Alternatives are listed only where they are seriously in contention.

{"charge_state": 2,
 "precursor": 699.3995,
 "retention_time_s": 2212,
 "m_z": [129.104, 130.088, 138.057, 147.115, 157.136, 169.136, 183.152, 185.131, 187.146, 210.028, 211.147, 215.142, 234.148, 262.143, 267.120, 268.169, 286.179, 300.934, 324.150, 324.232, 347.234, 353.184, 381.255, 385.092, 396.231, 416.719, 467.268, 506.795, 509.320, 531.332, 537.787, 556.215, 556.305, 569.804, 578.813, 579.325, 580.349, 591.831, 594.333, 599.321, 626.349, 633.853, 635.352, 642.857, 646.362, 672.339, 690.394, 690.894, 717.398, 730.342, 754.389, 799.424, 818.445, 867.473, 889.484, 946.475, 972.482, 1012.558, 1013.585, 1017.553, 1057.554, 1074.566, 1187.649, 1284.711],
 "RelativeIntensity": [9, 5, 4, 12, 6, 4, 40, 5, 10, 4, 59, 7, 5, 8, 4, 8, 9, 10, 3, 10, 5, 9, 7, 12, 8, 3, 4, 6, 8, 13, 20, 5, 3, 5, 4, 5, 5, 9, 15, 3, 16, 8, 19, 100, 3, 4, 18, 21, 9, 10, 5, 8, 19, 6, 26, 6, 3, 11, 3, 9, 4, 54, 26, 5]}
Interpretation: LPIGQATADRIDK (99%)
Modifications: none; Molecular formula: C60H104N18O20; Precursor mass error: +12.2 ppm; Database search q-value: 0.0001; Order not fixed by the main ion series: R10-I11
Peak annotations:
147.115  y1
262.143  y2
531.332  y4
646.362  y5
717.398  y6
818.445  y7
889.484  y8
1017.553  y9
1074.566  y10
537.787  y10^2+
1187.649  y11
594.333  y11^2+
1284.711  y12
642.857  y12^2+
211.147  b2
324.232  b3
381.255  b4
509.320  b5
580.349  b6
867.473  b9
626.349  b12^2+
129.104  y1-18
130.088  y1-17
633.853  y12-18^2+
183.152  a2
690.394  p-18^2+
268.169  internal-PIG
396.231  internal-PIGQ
467.268  internal-PIGQA
690.894  p-18^2+ M+1

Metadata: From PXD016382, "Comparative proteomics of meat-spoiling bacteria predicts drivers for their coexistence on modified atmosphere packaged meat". Sample details: material: bacterial cells; medium: meat simulation medium; time: exponential growth phase. Digested with trypsin. Instrument: Q Exactive HF-X, HCD.